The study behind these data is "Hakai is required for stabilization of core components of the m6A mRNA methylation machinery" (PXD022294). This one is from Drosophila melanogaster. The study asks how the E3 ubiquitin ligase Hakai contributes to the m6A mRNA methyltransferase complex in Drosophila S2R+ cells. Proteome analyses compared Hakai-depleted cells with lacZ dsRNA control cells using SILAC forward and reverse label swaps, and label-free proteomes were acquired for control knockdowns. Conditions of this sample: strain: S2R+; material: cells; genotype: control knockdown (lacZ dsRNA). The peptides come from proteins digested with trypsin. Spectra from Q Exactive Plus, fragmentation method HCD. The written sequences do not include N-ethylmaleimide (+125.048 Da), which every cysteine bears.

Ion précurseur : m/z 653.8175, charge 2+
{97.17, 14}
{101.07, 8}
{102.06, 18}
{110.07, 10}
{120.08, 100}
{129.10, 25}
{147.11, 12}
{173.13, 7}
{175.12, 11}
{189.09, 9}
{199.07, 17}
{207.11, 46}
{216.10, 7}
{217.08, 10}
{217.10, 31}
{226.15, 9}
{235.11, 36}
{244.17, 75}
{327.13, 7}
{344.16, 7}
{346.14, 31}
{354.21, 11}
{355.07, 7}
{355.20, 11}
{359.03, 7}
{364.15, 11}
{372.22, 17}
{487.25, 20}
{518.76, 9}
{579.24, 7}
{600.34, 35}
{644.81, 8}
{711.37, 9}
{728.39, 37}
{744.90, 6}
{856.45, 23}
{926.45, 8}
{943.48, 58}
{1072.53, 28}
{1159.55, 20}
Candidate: FSESQQLDQPK
Est. probability: 0.99
Next best: none found
Modified residues: none
Monoisotopic mass: 1305.6201 Da
Error: +0.3 ppm
Matched intensity: 90%
Backbone bonds with an ion: 10 of 10
Observed mass: 1305.620 Da
Interpreted peaks: Q immonium at 101.07, E immonium at 102.06, F immonium at 120.08, y(1)-H2O+ at 129.10, y(1)+ at 147.11, internal SE-CO at 189.09, internal SE-H2O at 199.07, a(2)+ at 207.11, internal SQ at 216.10, internal SE at 217.08, b(2)-H2O+ at 217.10, y(2)-H2O+ at 226.15, b(2)+ at 235.11, y(2)+ at 244.17, internal SQQ at 344.16, b(3)-H2O+ at 346.14, y(3)-H2O+ at 354.21, y(3)-NH3+ at 355.20, b(3)+ at 364.15, y(3)+ at 372.22, y(4)+ at 487.25, b(5)+ at 579.24, y(5)+ at 600.34, precursor-H2O++ at 644.81, y(6)-NH3+ at 711.37, y(6)+ at 728.39, y(7)+ at 856.45, y(8)-NH3+ at 926.45, y(8)+ at 943.48, y(9)+ at 1072.53, y(10)+ at 1159.55